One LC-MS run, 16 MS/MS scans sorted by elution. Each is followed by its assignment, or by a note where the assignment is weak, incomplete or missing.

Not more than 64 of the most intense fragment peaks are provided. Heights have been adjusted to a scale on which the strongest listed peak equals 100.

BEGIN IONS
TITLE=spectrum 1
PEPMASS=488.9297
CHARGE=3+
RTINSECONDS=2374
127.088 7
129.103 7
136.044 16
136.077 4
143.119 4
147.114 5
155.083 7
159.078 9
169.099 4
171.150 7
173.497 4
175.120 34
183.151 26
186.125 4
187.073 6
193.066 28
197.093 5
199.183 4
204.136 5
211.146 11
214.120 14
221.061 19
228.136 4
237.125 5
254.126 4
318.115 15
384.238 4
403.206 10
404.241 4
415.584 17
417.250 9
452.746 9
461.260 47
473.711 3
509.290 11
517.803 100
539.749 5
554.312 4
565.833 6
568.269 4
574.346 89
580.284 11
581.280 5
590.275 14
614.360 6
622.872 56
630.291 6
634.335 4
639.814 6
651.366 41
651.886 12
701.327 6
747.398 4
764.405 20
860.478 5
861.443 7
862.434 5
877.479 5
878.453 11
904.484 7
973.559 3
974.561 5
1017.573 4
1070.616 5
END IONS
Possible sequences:
  M[+31.9898]GPLINRPHLER (0.85)
  other (0.15)
Fragment ions:
127.088 → int(GP-CO)
136.044 → a1
155.083 → int(GP)
175.120 → y1
183.151 → int(PL-CO)
193.066 → a2
211.146 → int(PL)
221.061 → b2
228.136 → int(IN)
318.115 → b3
384.238 → int(INR)
404.241 → y6++
415.584 → y10+++
417.250 → y3
452.746 → y7-NH3++
461.260 → y7++
509.290 → y8-NH3++
517.803 → y8++
554.312 → y4
565.833 → y9-NH3++
574.346 → y9++
614.360 → y10-NH3++
622.872 → y10++
634.335 → y5-NH3
651.366 → y5
904.484 → y7-NH3
1017.573 → y8-NH3

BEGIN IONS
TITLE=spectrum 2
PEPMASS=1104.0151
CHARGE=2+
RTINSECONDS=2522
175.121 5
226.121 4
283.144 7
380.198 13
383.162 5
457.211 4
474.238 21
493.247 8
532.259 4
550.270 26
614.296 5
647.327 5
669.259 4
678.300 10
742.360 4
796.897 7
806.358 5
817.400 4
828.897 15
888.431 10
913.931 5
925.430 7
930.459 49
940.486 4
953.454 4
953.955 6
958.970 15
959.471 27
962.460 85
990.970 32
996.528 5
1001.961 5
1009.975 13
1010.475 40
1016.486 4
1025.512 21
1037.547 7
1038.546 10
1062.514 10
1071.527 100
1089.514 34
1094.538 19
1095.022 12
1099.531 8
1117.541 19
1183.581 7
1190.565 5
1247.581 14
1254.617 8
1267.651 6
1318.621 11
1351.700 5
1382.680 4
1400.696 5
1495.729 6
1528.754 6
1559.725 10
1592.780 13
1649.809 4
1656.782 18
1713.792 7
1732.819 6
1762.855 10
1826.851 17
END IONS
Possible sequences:
  GASGPAGPP[+15.9949]GAQGPP[+15.9949]GLQGM[+15.9949]P[+15.9949]GER (0.25)
  GASGP[+15.9949]AGPPGAQGPP[+15.9949]GLQGM[+15.9949]P[+15.9949]GER (0.10)
  other (0.65)
The fragments leave the site open.
Fragment ions, assuming the first:
175.121 → y1
457.211 → y4-NH3
474.238 → y4
614.296 → y6-CH4SO
678.300 → y6
742.360 → y7-CH4SO
806.358 → y7
958.970 → y20-H2O++
959.471 → y20-H2O++ isotope
1025.512 → y10-CH4SO
1089.514 → y10
1095.022 → p-H2O++

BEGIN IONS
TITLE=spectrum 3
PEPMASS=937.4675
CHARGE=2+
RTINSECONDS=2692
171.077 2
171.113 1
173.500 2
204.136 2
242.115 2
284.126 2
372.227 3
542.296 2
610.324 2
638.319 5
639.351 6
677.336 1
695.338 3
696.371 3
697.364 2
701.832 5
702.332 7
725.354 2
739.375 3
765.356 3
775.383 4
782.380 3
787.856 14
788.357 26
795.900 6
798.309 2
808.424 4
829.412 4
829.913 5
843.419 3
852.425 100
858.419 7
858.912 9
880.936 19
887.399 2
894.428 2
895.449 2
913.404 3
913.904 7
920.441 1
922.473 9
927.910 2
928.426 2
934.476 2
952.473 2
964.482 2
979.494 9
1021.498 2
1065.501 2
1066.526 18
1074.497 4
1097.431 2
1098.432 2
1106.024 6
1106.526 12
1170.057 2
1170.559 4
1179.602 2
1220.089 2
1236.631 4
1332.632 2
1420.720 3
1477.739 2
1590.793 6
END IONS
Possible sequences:
  IGP[+15.9949]P[+15.9949]GPSGISGP[+15.9949]P[+15.9949]GPP[+15.9949]GPAGK (0.75)
  other (0.25)
Fragment ions:
171.077 → int(GP[+15.9949])
171.113 → b2
204.136 → y2
242.115 → int(GPS)
284.126 → int(GP[+15.9949]P[+15.9949])
372.227 → y4
542.296 → y6
610.324 → a7
638.319 → b7
639.351 → y7
677.336 → b8-H2O
695.338 → b8
696.371 → y8
739.375 → y17++
795.900 → y18++
808.424 → b9
843.419 → y19-H2O++
852.425 → y19++
880.936 → y20++
895.449 → b10
922.473 → y10
934.476 → b11-H2O
952.473 → b11
979.494 → y11
1066.526 → y12
1179.602 → y13
1236.631 → y14
1332.632 → b15
1420.720 → y16
1477.739 → y17
1590.793 → y18

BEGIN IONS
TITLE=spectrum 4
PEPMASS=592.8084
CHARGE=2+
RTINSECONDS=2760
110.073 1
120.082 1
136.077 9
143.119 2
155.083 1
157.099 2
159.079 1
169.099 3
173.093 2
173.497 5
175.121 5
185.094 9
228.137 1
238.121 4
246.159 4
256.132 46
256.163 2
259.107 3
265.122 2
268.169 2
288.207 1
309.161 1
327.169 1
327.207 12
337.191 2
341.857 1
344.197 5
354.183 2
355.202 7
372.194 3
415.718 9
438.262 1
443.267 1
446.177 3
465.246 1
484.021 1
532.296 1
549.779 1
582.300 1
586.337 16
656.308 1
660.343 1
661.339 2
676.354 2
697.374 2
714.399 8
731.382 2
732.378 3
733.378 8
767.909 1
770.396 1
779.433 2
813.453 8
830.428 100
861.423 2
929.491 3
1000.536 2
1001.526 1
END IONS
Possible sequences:
  SPAVPGGAM[+31.9898]PIR (0.85)
  other (0.15)
Fragment ions:
155.083 → int(PG)
157.099 → a2
169.099 → int(PA)
175.121 → y1
185.094 → b2
228.137 → a3
238.121 → b3-H2O
256.132 → b3
268.169 → int(PAV)
288.207 → y2
327.207 → a4
337.191 → b4-H2O
355.202 → b4
415.718 → y8++
446.177 → int(PGGAM[+31.9898])
676.354 → y6
733.378 → y7
830.428 → y8
929.491 → y9
1000.536 → y10

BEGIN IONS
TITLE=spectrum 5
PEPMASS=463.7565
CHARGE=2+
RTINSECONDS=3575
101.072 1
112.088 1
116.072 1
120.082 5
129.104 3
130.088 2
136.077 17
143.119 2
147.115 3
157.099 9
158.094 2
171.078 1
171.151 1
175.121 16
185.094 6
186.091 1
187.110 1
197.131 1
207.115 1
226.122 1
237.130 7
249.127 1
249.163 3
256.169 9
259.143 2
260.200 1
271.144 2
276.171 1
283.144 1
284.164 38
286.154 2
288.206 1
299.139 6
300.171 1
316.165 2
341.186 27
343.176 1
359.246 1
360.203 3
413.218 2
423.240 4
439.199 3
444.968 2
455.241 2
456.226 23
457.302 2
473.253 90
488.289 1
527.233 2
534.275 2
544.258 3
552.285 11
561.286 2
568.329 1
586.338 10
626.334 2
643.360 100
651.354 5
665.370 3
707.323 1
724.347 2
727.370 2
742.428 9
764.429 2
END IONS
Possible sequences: no peptide assigned

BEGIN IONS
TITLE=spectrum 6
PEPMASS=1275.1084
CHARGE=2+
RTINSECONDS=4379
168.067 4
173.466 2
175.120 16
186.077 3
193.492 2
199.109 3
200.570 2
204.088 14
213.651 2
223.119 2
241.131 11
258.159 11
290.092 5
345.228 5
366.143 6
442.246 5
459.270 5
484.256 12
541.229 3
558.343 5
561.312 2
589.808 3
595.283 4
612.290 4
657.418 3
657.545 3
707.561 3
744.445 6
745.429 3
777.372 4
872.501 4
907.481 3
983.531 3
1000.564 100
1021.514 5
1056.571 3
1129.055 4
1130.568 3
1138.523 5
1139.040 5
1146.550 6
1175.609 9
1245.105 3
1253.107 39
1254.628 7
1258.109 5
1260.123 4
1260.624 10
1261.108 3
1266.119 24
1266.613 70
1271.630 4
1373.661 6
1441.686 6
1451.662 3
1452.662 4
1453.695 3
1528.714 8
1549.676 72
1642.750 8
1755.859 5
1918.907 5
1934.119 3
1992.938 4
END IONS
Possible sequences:
  TRPEFYLNSYM[+31.9898]DQQSVVNAVR (0.80)
  other (0.20)
Fragment ions:
175.120 → y1
241.131 → b2-NH3
258.159 → b2
345.228 → y3
442.246 → y4-NH3
459.270 → y4
484.256 → b4
558.343 → y5
657.418 → y6
744.445 → y7
777.372 → b6-NH3
872.501 → y8
907.481 → b7
983.531 → y9-NH3
1000.564 → y9
1021.514 → b8
1138.523 → b19++
1146.550 → y19++
1260.624 → y11-H2O
1266.119 → p-H2O++
1266.613 → p-NH3++
1271.630 → b10
1441.686 → y12
1528.714 → y13
1549.676 → b12
1642.750 → y14
1755.859 → y15
1918.907 → y16

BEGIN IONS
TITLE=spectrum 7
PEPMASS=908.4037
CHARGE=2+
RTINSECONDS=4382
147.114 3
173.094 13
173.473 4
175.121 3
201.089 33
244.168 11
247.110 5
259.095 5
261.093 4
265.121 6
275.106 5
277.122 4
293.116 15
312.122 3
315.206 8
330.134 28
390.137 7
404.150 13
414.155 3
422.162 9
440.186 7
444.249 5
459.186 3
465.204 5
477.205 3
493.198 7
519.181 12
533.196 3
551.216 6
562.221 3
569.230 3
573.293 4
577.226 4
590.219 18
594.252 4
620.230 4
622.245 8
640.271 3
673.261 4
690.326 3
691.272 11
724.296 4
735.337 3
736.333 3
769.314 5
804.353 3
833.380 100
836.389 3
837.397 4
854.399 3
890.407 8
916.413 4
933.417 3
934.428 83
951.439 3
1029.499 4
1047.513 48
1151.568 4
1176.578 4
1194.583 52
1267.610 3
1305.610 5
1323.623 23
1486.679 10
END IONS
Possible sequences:
  AEEYEFLTPM[+31.9898]EEAPK (0.90)
Fragment ions:
147.114 → y1
173.094 → a2
201.089 → b2
244.168 → y2
259.095 → int(EE)
261.093 → int(PM[+31.9898])
265.121 → int(EY-CO)
275.106 → int(EY-H2O)
277.122 → int(EF)
293.116 → int(EY)
312.122 → b3-H2O
315.206 → y3
330.134 → b3
390.137 → int(PM[+31.9898]E)
404.150 → int(EEY-H2O)
422.162 → int(EEY)
440.186 → int(YEF)
444.249 → y4
465.204 → a4
493.198 → b4
519.181 → int(PM[+31.9898]EE)
569.230 → int(EYEF)
573.293 → y5
590.219 → int(PM[+31.9898]EEA)
622.245 → b5
735.337 → y12-NH3++
736.333 → y6
769.314 → b6
833.380 → y7
916.413 → y8-H2O
934.428 → y8
1029.499 → y9-H2O
1047.513 → y9
1176.578 → y10-H2O
1194.583 → y10
1305.610 → y11-H2O
1323.623 → y11
1486.679 → y12

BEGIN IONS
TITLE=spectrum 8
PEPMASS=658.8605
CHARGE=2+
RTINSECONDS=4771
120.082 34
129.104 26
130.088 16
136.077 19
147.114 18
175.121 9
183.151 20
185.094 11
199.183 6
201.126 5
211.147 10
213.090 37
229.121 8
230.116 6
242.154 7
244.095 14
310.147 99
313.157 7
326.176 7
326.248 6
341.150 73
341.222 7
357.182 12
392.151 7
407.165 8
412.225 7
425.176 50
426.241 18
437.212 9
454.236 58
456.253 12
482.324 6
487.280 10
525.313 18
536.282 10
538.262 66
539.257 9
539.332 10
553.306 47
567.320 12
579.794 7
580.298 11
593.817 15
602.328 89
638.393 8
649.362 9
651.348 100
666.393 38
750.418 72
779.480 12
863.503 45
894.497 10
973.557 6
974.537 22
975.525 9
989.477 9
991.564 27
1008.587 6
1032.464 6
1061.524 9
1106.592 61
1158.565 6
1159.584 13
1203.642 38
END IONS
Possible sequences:
  IPDQLVILDM[+31.9898]K (0.90)
Fragment ions:
129.104 → y1-H2O
130.088 → y1-NH3
147.114 → y1
183.151 → a2
185.094 → int(PD-CO)
201.126 → int(LD-CO)
211.147 → b2
213.090 → int(PD)
229.121 → int(LD)
242.154 → int(QL)
244.095 → int(DQ)
310.147 → y2
326.176 → b3
326.248 → int(LVI)
341.150 → int(PDQ)
341.222 → int(QLV)
357.182 → int(DQL)
407.165 → y3-H2O
425.176 → y3
426.241 → a4
437.212 → b4-NH3
454.236 → b4
456.253 → int(DQLV)
487.280 → y8-H2O++
538.262 → y4
553.306 → int(PDQLV)
567.320 → b5
593.817 → y10-NH3++
602.328 → y10++
638.393 → a6
649.362 → b6-NH3
651.348 → y5
666.393 → b6
750.418 → y6
779.480 → b7
863.503 → y7
973.557 → y8-H2O
974.537 → y8-NH3
991.564 → y8
1106.592 → y9
1203.642 → y10

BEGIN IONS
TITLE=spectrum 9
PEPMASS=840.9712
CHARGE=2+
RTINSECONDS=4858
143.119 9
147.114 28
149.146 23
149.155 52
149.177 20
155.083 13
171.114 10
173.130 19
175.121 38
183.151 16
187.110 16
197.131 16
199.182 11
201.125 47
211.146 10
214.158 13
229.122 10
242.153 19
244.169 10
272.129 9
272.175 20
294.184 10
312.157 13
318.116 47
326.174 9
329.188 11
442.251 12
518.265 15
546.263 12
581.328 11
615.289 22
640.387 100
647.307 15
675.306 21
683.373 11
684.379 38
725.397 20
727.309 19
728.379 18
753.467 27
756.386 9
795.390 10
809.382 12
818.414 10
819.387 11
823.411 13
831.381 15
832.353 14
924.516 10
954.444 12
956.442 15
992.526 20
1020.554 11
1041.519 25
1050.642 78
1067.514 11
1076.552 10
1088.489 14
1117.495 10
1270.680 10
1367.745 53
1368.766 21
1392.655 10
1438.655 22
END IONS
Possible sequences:
  TVIPGM[+31.9898]PTVIPPGLTR (0.90)
Fragment ions:
173.130 → a2
175.121 → y1
201.125 → b2
318.116 → int(PGM[+31.9898])
615.289 → int(PGM[+31.9898]PTV)
640.387 → y6
684.379 → y13++
728.379 → b7
753.467 → y7
1050.642 → y10
1270.680 → y12
1367.745 → y13

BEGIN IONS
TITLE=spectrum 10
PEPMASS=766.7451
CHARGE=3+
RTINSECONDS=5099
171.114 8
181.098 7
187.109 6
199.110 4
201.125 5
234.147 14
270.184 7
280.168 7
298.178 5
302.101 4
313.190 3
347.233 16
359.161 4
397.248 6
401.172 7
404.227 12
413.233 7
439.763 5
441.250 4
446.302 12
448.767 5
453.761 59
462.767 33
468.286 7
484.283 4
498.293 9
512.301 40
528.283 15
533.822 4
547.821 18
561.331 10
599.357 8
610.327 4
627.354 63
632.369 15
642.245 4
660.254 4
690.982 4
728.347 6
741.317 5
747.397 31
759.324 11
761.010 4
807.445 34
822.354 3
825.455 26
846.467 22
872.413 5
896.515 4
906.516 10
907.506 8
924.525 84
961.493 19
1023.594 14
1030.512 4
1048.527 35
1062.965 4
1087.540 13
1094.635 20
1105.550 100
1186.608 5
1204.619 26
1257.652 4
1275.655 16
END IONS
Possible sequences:
  K[+58.0055]QNVVPTVVAVGSDVDADVLSK (0.75)
  other (0.25)
Fragment ions:
171.114 → int(VA)
181.098 → int(PT-H2O)
199.110 → int(PT)
201.125 → int(TV)
234.147 → y2
270.184 → int(VVA)
280.168 → int(VPT-H2O)
298.178 → int(VPT)
302.101 → int(DAD)
313.190 → int(NVV)
347.233 → y3
359.161 → int(VGSD)
397.248 → int(VVPT)
401.172 → int(DVDA)
404.227 → b7-H2O++
413.233 → b7++
441.250 → int(QNVV)
446.302 → y4
453.761 → b8-H2O++
462.767 → b8++
468.286 → int(PTVVA)
512.301 → b9++
528.283 → b4
547.821 → b10++
561.331 → y5
599.357 → a5
610.327 → b5-NH3
627.354 → b5
632.369 → y6
747.397 → y7
807.445 → b7-H2O
825.455 → b7
846.467 → y8
906.516 → b8-H2O
907.506 → b8-NH3
924.525 → b8
961.493 → y9
1023.594 → b9
1030.512 → y10-H2O
1048.527 → y10
1087.540 → y11-H2O
1094.635 → b10
1105.550 → y11
1186.608 → y12-H2O
1204.619 → y12
1257.652 → y13-H2O
1275.655 → y13

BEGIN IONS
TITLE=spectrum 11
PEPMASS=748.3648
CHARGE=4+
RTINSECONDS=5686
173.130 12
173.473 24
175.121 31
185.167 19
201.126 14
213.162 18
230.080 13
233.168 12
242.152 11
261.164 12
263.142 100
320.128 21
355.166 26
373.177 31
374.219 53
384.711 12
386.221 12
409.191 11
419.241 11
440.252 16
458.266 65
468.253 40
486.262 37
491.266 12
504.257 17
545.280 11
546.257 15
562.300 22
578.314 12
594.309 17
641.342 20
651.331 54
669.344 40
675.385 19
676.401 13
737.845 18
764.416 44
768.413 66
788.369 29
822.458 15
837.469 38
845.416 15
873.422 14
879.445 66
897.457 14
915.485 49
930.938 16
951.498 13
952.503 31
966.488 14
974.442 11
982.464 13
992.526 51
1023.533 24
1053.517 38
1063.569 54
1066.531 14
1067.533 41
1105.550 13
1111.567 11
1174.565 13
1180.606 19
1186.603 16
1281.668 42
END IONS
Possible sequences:
  HAELAFVFLTDGITGNESLEEAVHSM[+15.9949]R as its M+1 isotope (0.85)
  other (0.15)
Fragment ions:
175.121 → y1
384.711 → b7++
409.191 → y3
504.257 → b5-H2O
546.257 → y4
651.331 → b12++
669.344 → b6
737.845 → y13++
768.413 → b7
788.369 → y14++
845.416 → y7
873.422 → y16++
915.485 → b8
930.938 → y17++
974.442 → y8
1023.533 → y9-CH4SO
1174.565 → y10

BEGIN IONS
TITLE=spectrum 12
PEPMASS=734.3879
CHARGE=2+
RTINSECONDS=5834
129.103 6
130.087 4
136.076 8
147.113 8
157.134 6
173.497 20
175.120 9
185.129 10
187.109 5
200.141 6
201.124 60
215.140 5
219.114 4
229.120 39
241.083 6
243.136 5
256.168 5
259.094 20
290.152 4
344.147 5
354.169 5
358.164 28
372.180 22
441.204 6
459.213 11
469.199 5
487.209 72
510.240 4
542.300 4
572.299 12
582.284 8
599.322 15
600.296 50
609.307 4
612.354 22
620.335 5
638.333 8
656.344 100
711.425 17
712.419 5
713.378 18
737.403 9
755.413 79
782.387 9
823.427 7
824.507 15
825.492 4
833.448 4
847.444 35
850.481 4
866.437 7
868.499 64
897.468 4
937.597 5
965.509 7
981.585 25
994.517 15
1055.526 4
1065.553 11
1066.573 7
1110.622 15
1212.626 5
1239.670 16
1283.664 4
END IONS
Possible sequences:
  LAAFAFPGEM[+31.9898]LLR (0.35)
  other (0.65)
Fragment ions:
157.134 → a2
175.120 → y1
185.129 → b2
256.168 → b3
847.444 → y7
994.517 → y8
1065.553 → y9
1212.626 → y10
1283.664 → y11

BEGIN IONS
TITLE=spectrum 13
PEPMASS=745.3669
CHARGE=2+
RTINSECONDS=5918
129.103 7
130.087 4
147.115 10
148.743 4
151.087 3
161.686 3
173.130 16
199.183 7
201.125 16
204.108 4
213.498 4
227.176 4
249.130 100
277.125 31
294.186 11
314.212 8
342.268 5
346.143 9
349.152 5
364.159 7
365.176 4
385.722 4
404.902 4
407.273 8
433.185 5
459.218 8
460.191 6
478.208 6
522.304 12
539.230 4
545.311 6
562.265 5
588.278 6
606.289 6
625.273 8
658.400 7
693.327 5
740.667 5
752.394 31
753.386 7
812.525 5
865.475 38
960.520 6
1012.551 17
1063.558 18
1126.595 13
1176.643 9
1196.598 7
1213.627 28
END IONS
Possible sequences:
  M[+31.9898]LSNFLTEDLFK (0.85)
  other (0.15)
Fragment ions:
129.103 → y1-H2O
130.087 → y1-NH3
147.115 → y1
173.130 → int(LS-CO)
201.125 → int(LS)
249.130 → a2
277.125 → b2
294.186 → y2
364.159 → b3
407.273 → y3
459.218 → int(LTED)
460.191 → b4-H2O
478.208 → b4
522.304 → y4
625.273 → b5
752.394 → y6
865.475 → y7
1012.551 → y8
1126.595 → y9
1196.598 → y10-NH3
1213.627 → y10

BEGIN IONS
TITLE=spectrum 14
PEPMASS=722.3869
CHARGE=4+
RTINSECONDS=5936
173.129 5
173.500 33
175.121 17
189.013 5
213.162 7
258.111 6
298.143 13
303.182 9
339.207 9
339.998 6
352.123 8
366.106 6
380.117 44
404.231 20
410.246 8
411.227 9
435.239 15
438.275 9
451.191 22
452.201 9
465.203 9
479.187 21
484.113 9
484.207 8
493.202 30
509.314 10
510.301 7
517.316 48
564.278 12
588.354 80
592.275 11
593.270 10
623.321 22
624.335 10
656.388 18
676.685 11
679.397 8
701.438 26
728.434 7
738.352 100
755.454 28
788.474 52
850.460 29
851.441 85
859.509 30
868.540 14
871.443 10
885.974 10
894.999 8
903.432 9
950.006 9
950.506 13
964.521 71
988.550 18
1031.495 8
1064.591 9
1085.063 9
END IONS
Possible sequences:
  VPQIAFVITGGK[+58.0055]SVEDAQEASLALTQR (0.65)
  other (0.35)
Fragment ions:
175.121 → y1
303.182 → y2
339.207 → int(PQI)
404.231 → y3
410.246 → int(PQIA)
438.275 → b4
509.314 → b5
517.316 → y4
588.354 → y5
656.388 → b6
701.438 → y6
755.454 → b7
788.474 → y7
850.460 → b16++
859.509 → y8
868.540 → b8
885.974 → b17++
950.006 → b18++
950.506 → b18++ isotope
988.550 → y9
1085.063 → b21-NH3++

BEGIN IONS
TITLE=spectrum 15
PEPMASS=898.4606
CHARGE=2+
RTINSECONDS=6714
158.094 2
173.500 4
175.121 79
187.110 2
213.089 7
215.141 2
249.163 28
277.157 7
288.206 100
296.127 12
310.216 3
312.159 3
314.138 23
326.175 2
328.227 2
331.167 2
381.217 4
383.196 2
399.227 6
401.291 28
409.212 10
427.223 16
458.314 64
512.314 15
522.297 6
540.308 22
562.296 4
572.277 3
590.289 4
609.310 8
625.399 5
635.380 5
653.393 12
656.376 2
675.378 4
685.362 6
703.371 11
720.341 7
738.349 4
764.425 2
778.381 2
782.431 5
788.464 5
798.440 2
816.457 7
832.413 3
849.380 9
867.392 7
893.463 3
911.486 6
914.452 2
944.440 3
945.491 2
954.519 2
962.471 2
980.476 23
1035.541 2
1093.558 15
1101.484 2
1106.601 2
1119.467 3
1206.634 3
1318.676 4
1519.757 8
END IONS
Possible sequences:
  YLPDTLLLEEC[+47.9847]GLLR (0.90)
Fragment ions:
158.094 → y1-NH3
175.121 → y1
213.089 → int(PD)
215.141 → int(TL)
249.163 → a2
277.157 → b2
288.206 → y2
296.127 → int(PDT-H2O)
310.216 → int(TLL-H2O)
314.138 → int(PDT)
326.175 → int(LPD)
328.227 → int(TLL)
401.291 → y3
427.223 → int(LPDT)
458.314 → y4
540.308 → int(PDTLL)
562.296 → a5
572.277 → b5-H2O
590.289 → b5
609.310 → y5
653.393 → int(PDTLLL)
675.378 → a6
685.362 → b6-H2O
703.371 → b6
720.341 → y6-H2O
738.349 → y6
788.464 → a7
798.440 → b7-H2O
816.457 → b7
849.380 → y7-H2O
867.392 → y7
962.471 → y8-H2O
980.476 → y8
1093.558 → y9
1206.634 → y10
1519.757 → y13

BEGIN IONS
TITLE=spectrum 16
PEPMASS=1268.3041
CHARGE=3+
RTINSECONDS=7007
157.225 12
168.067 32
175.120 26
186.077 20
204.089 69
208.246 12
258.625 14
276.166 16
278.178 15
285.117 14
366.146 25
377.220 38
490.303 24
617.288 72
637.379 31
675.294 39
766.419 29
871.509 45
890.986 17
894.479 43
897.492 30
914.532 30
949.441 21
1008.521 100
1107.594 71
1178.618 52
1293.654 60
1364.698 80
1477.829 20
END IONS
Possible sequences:
  ASRLGATRVPSSSYGAGELLDFSLADAVNQEFLTTR as its M+3 isotope (0.90)
Fragment ions:
175.120 → y1
276.166 → y2
377.220 → y3
490.303 → y4
637.379 → y5
766.419 → y6
894.479 → y7
1008.521 → y8
1107.594 → y9
1178.618 → y10
1293.654 → y11
1364.698 → y12

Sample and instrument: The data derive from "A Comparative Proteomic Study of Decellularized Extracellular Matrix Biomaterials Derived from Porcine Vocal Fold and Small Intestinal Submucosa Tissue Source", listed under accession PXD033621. Taxon: Sus scrofa. Vocal fold dECM made by NaCl lysis, nuclease and isopropanol washes, then cryomilling. Lysates run as a single stacking gel band, reduced with DTT, alkylated with iodoacetic acid, trypsin digested. Nano-LC C18 3 h gradient, Orbitrap Fusion, HCD top speed. Sample conditions: material: small intestinal submucosa; treatment: decellularized (commercial). The protein sample was treated with trypsin for digestion. The instrument used was Orbitrap Fusion.